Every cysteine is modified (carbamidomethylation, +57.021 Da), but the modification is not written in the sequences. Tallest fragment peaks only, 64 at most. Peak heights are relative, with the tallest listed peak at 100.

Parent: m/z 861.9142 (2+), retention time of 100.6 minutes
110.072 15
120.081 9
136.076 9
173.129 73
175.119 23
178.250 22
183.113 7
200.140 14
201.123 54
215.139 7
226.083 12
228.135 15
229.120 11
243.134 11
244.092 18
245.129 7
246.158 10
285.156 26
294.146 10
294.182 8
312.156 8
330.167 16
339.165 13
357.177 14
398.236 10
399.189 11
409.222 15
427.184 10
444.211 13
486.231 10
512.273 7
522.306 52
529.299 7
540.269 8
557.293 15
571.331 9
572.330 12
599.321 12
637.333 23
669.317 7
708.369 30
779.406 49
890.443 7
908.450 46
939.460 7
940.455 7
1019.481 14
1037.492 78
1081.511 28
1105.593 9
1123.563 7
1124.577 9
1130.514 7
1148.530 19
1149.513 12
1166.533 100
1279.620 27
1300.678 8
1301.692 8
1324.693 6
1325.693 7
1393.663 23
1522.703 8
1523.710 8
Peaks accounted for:
- immonium Y, 136.076
- a2+, 173.129
- y1+, 175.119
- b2-H2O+, 183.113
- internal NL-CO, 200.140
- b2+, 201.123
- internal LE-CO, 215.139
- internal EN-H2O, 226.083
- internal NL, 228.135
- internal DL, 229.120
- internal LE, 243.134
- internal EN, 244.092
- y2+, 246.158
- b3-H2O+, 312.156
- b3+, 330.167
- internal LEN-H2O, 339.165
- internal LEN, 357.177
- y3+, 409.222
- b4-NH3+, 427.184
- b4+, 444.211
- y4+, 522.306
- a5+, 529.299
- b5-NH3+, 540.269
- b5+, 557.293
- y5+, 637.333
- b6-NH3+, 669.317
- y6+, 708.369
- y7+, 779.406
- y8-H2O+, 890.443
- y8+, 908.450
- y9-H2O+, 1019.481
- y9+, 1037.492
- y10-H2O+, 1148.530
- y10-NH3+, 1149.513
- y10+, 1166.533
- y11+, 1279.620
- y12+, 1393.663
- y13+, 1522.703
- y13+ M+1, 1523.710
Leading candidate: SLENLEEEAADLYAR [near certain]
Molecular formula: C73H115N19O29 | Precursor error: +1.8 ppm | Backbone bonds with an ion: 13 of 14 | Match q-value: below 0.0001 | Neutral mass: 1721.814 Da | Stretches of unproven order: S1-L2

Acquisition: Source organism: Moorella thermoacetica ATCC 39073. The peptides result from digestion with trypsin. Note that the data were acquired on Orbitrap Fusion Lumos with HCD fragmentation.